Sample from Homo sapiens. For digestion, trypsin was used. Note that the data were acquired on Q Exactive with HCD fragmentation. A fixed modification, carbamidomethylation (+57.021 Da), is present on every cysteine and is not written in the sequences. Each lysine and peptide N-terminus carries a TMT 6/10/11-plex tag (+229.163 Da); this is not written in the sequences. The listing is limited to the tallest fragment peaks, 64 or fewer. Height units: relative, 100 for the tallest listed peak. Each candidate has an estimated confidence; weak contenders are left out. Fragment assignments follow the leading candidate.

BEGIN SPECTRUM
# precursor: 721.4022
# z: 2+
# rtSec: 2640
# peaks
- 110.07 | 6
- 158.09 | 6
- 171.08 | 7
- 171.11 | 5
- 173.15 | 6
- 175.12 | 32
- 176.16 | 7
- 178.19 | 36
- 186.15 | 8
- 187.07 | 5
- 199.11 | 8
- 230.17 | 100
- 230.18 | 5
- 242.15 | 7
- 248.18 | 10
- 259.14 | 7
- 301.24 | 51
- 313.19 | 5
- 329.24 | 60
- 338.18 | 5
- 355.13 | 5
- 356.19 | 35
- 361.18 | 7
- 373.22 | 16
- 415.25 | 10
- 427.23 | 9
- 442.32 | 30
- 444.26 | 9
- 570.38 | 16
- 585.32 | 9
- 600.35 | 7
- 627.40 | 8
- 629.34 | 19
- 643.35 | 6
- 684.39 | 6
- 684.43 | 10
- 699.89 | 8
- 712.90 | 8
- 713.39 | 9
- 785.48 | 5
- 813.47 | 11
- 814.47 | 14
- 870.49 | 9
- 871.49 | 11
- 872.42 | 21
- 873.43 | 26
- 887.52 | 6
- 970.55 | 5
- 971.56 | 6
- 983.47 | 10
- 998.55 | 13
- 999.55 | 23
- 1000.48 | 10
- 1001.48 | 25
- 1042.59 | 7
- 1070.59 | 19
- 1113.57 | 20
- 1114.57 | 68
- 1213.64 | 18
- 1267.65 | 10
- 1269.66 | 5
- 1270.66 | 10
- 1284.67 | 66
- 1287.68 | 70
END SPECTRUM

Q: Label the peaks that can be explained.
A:
- y(1) +R, 175.12
- y(3) +PT, 373.22
- y(4) +A, 444.26
- y(6) +GQ, 629.34
- y(9) +GGE, 872.42
- y(10) +Q, 1000.48
- y(11) +L, 1113.57
- b(1) +V, 329.24
- b(2) +L, 442.32
- b(3) +Q, 570.38
- b(4) +G, 627.40
- b(5) +G, 684.43
- b(6) +E, 813.47
- b(7) +G, 870.49
- b(8) +Q, 998.55
- y(1)-NH3, 158.09
- y(2)-NH3, 259.14
- y(3)-NH3, 356.19
- y(4)-NH3, 427.23
- a(1), 301.24
- a(6), 785.48
- a(8), 970.55
- whole tag, 230.17

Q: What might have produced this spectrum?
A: {"VLQGGEGQAPTR": 0.99}